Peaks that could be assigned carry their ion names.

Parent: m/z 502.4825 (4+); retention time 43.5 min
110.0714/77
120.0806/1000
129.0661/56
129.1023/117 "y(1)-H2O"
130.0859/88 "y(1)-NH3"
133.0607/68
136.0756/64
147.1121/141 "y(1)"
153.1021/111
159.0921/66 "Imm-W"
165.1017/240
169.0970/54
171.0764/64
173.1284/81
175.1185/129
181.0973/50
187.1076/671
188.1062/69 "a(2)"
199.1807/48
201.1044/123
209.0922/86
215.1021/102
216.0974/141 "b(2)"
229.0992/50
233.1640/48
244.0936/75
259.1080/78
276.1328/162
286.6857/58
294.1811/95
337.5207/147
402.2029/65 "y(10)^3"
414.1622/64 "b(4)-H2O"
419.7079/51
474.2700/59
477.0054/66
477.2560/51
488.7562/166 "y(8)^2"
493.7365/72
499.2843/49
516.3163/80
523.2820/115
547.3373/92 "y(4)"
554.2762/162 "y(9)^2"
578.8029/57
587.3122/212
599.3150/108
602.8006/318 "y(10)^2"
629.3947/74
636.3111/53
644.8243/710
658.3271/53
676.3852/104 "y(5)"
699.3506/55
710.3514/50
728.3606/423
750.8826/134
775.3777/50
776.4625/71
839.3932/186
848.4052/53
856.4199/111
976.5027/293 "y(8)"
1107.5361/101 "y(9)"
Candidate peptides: {"NTSEQDQPMGGWEMIRK": 0.90}
Elemental formula: C83H131N25O29S2; Mass error: +1.1 ppm; Share of listed intensity explained: 23%; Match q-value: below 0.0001; Measured neutral mass: 2005.901 Da

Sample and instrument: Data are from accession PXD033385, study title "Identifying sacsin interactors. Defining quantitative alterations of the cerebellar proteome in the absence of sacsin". The study covers Homo sapiens and Mus musculus. Protein cleavage by trypsin. The experiment used HCD for fragmentation.